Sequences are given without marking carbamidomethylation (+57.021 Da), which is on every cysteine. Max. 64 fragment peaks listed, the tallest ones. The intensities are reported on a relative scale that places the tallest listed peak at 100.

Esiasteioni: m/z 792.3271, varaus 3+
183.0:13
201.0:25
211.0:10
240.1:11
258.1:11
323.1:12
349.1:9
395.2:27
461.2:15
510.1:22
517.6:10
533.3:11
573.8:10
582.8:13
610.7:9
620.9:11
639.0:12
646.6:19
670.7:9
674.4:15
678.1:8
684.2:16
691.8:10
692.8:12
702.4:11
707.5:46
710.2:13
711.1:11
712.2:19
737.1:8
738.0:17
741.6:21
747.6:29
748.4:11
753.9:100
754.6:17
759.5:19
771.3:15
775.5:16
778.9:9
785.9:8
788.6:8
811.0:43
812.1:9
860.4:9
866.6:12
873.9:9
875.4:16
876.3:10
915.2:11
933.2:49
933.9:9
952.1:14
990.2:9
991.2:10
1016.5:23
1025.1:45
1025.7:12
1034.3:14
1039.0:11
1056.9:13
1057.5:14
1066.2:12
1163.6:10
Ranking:
1) EVS[Phospho]DDEAEEKEDKEEEKEK, probability 99%
Modified residues: phosphorylation on S3
Monoisotopic mass: 2373.9585 Da
Backbone bonds with an ion: 7 of 18
Protein match: Heat shock protein HSP 90-alpha (HSP90AA1, P07900)
Protein's organism: Homo sapiens
Neutral mass: 2373.959 Da
Interpreted peaks:
183.0:13 "unassigned"
201.0:25 "unassigned"
211.0:10 "b2-H2O"
240.1:11 "unassigned"
258.1:11 "unassigned"
323.1:12 "unassigned"
349.1:9 "unassigned"
395.2:27 "unassigned"
461.2:15 "unassigned"
510.1:22 "unassigned"
517.6:10 "unassigned"
533.3:11 "y4"
573.8:10 "unassigned"
582.8:13 "unassigned"
610.7:9 "unassigned"
620.9:11 "unassigned"
639.0:12 "unassigned"
646.6:19 "y10++"
670.7:9 "unassigned"
674.4:15 "unassigned"
678.1:8 "unassigned"
684.2:16 "unassigned"
691.8:10 "unassigned"
692.8:12 "unassigned"
702.4:11 "unassigned"
707.5:46 "unassigned"
710.2:13 "unassigned"
711.1:11 "unassigned"
712.2:19 "unassigned"
737.1:8 "unassigned"
738.0:17 "unassigned"
741.6:21 "unassigned"
747.6:29 "unassigned"
748.4:11 "unassigned"
753.9:100 "unassigned"
754.6:17 "unassigned"
759.5:19 "unassigned"
771.3:15 "unassigned"
775.5:16 "y12++"
778.9:9 "unassigned"
785.9:8 "unassigned"
788.6:8 "unassigned"
811.0:43 "y13++"
812.1:9 "unassigned"
860.4:9 "unassigned"
866.6:12 "unassigned"
873.9:9 "unassigned"
875.4:16 "y14++"
876.3:10 "unassigned"
915.2:11 "unassigned"
933.2:49 "y15++"
933.9:9 "unassigned"
952.1:14 "unassigned"
990.2:9 "unassigned"
991.2:10 "unassigned"
1016.5:23 "y8-H2O"
1025.1:45 "y17-H3PO4++"
1025.7:12 "unassigned"
1034.3:14 "unassigned"
1039.0:11 "unassigned"
1056.9:13 "unassigned"
1057.5:14 "unassigned"
1066.2:12 "b18-H3PO4++"
1163.6:10 "y9"

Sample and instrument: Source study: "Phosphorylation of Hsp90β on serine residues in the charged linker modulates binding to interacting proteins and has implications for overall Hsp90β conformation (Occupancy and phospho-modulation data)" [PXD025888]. The biological source of the sample is Homo sapiens. The mass spectrometer used for acquisition was Orbitrap Fusion. Fragment masses are of low resolution, good to about 0.5 m/z.